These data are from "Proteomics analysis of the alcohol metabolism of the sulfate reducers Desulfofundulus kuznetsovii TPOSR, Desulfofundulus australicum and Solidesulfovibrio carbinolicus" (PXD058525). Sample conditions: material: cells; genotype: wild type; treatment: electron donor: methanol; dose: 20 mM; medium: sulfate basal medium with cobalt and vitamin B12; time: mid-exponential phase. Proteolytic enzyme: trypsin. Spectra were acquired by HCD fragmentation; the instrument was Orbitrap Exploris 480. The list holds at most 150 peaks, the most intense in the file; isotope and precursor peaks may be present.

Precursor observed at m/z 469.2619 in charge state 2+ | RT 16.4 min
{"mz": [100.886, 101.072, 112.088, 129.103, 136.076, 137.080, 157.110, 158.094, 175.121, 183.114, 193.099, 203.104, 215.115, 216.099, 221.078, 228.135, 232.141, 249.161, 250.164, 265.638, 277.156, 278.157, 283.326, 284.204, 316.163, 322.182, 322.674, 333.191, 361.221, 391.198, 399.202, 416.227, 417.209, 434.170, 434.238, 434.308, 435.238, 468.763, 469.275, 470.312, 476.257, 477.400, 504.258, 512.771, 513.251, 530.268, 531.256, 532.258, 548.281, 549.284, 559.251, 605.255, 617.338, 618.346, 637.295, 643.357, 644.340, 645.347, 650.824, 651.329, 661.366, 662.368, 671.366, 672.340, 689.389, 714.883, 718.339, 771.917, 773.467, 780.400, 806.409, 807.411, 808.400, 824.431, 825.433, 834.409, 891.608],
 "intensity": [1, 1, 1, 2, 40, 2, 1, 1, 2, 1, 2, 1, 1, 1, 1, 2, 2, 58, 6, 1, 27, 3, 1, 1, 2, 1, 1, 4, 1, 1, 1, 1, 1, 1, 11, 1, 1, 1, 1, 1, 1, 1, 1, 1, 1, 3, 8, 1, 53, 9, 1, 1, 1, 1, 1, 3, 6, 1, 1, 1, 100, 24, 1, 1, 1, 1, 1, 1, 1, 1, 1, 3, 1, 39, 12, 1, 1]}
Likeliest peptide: IYINTTGR - very high, 99%
Modifications: none
Elemental formula: C41H68N12O13
Monoisotopic mass: 936.5029 Da
Mass error: +6.8 ppm
Intensity explained: 93%
Residues the ladder does not order: none
Fragment ions:
112.088	R-NH3 immonium
136.076	Y immonium
137.080	Y immonium isotope
157.110	y1-H2O
158.094	y1-NH3
175.121	y1
203.104	int. TT
215.115	y2-NH3
216.099	int. NT
228.135	int. IN
232.141	y2
249.161	a2
250.164	a2 isotope
265.638	y5-H2O++
277.156	b2
278.157	b2 isotope
316.163	y3-NH3
322.182	y6-H2O++
322.674	y6-NH3++
333.191	y3
391.198	int. YIN
416.227	y4-H2O
417.209	y4-NH3
434.238	y4
435.238	y4 isotope
530.268	y5-H2O
531.256	y5-NH3
532.258	y5-NH3 isotope
548.281	y5
549.284	y5 isotope
643.357	y6-H2O
644.340	y6-NH3
645.347	y6-NH3 isotope
661.366	y6
662.368	y6 isotope
807.411	y7-NH3
824.431	y7
825.433	y7 isotope